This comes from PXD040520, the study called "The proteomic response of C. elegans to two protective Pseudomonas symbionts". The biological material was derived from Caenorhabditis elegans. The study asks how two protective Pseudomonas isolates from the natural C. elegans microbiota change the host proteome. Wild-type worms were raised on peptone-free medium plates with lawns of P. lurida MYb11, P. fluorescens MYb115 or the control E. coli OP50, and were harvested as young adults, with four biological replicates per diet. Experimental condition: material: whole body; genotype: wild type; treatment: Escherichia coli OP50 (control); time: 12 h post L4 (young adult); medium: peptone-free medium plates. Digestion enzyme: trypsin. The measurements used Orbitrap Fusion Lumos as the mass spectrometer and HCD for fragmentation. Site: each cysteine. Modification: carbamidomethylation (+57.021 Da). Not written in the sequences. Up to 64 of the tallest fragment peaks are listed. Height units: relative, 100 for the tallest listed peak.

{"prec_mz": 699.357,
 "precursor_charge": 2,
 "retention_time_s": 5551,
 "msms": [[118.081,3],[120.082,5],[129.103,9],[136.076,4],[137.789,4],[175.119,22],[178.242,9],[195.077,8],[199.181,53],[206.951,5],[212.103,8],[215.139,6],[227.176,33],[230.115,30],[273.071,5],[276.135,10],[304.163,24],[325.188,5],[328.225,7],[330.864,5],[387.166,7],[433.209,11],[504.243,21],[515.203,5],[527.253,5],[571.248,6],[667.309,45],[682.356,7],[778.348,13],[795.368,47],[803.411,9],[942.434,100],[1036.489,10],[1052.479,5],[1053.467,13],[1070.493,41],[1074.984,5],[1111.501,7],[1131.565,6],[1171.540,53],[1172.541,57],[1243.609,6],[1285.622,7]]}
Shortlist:
1. LLTQFQYAEER [confident]
Matched intensity: 80% | Cleavages seen: 9 of 10 | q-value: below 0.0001 | Source protein: Histidine--tRNA ligase (hars-1, P34183) | Neutral mass: 1396.699 Da | Residues the ladder does not order: none
Assigned peaks:
- y1+, 175.119
- y2+, 304.163
- y3+, 433.209
- y4+, 504.243
- y5+, 667.309
- y6+, 795.368
- y7+, 942.434
- y8+, 1070.493
- y9+, 1171.540
- b2+, 227.176
- b3+, 328.225
- y8-H2O+, 1052.479
- y8-NH3+, 1053.467
- a2+, 199.181
- internal-TQ-H2O, 212.103
- internal-LT, 215.139
- internal-TQ, 230.115
- internal-QF, 276.135
- immonium F, 120.082
- immonium Y, 136.076
- y9+ iso1, 1172.541